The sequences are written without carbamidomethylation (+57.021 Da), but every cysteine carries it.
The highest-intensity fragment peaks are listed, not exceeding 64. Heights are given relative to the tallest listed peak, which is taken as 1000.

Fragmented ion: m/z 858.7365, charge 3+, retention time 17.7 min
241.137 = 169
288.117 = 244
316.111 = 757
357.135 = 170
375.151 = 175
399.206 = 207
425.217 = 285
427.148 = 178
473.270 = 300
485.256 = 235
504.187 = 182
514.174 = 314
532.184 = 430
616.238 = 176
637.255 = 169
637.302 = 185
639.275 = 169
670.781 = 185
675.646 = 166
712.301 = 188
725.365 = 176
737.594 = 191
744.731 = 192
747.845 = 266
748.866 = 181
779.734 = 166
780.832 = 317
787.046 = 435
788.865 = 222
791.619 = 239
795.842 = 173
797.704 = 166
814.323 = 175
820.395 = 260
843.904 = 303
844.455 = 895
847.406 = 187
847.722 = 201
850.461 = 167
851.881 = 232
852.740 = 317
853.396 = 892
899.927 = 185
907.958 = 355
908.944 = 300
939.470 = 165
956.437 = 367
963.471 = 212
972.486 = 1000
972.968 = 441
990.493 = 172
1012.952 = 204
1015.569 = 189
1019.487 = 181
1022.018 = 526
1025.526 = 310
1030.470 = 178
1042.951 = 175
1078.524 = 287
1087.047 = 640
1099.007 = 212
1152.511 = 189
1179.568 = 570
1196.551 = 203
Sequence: DTGEEVEDGKIEEEGLNEKPGTAK
How sure: 0.90
Next best: none
Mods: none
Elemental formula: C106H172N28O46
Share of listed intensity explained: 33%
Bonds covered: 9 of 23
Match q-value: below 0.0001
Protein: High mobility group nucleosome-binding domain-containing protein 5 (Hmgn5, Q9JL35)
Order taken from the database: G3-E5, G9-E14, G15-L16, N17-K19, P20-K24
Fragment assignments: 473.270 y5 | 844.455 y8 | 850.461 y16^2 | 907.958 y17^2 | 972.486 y18^2 | 1022.018 y19^2 | 1179.568 y22^2 | 820.395 y23^3 | 532.184 b5 | 780.832 b14^2 | 963.471 y18-18^2 | 514.174 b5-18 | 1042.951 b19-17^2 | 852.740 precursor-18^3 | 288.117 internal TGE

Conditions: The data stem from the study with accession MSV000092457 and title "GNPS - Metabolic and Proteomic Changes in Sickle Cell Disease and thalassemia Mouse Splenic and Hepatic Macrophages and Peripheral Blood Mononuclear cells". In terms of species, the sample is from Mus musculus. Recorded for this sample: material: spleen macrophages; health: beta-thalassemia; genotype: Hbbth3/+ (heterozygous beta1/beta2 globin deletion). Digestion of the proteins employed trypsin. What were the spectra measured on? timsTOF Pro 2.